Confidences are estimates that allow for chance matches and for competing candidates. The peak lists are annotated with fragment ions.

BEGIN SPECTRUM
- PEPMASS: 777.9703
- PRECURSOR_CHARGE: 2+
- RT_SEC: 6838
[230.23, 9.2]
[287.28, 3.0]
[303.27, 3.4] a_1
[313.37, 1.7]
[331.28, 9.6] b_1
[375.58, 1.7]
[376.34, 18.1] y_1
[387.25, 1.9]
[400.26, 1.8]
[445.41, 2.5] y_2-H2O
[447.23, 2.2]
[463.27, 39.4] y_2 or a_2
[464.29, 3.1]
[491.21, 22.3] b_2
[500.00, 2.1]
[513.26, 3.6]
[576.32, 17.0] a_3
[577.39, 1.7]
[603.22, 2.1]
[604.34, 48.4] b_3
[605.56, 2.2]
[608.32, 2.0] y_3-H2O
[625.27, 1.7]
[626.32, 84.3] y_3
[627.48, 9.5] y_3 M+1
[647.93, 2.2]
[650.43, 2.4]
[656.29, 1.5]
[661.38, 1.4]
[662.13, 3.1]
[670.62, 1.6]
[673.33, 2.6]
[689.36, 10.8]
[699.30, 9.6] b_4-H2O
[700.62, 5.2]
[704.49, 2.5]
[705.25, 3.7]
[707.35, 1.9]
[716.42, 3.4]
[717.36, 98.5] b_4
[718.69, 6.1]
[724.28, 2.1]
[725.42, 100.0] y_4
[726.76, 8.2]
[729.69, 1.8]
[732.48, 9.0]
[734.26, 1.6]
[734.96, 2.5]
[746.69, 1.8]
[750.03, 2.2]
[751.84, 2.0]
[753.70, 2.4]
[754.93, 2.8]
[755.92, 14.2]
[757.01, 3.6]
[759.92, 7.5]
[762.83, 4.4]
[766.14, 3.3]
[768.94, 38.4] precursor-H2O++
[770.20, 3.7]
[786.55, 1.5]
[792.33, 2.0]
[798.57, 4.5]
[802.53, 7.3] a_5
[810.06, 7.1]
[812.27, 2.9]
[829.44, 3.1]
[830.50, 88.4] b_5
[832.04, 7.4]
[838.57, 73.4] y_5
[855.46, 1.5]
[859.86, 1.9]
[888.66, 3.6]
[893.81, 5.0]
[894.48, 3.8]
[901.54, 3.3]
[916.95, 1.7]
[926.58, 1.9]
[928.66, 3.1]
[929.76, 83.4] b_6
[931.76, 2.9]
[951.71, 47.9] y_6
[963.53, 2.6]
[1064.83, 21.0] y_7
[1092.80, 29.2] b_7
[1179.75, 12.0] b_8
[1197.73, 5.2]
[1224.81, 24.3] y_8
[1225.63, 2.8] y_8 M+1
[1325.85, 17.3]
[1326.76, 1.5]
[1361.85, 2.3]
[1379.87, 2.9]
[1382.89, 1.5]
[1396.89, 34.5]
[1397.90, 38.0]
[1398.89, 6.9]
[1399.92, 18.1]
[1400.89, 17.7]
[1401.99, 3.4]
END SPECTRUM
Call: (+229.16)-TC(+57.02)LLIVYSK(+229.16)
Match probability: 0.99
Close rivals: none close
Modified residues: a TMT 6/10/11-plex tag on the N-terminus, carbamidomethylation on C2 and a TMT 6/10/11-plex tag on K9
Calculated mass: 1553.9257 Da
Bonds covered: 8 of 8
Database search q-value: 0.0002

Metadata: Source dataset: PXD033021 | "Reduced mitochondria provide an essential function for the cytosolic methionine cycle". The sample under study is from Paratrimastix pyriformis. Sample conditions: material: cells; tmt channels: differential centrifugation subcellular fractions (LOPIT). Protease used: trypsin. MS/MS on Orbitrap Fusion, fragmentation by CID. Fragment m/z values are accurate only to about 0.5.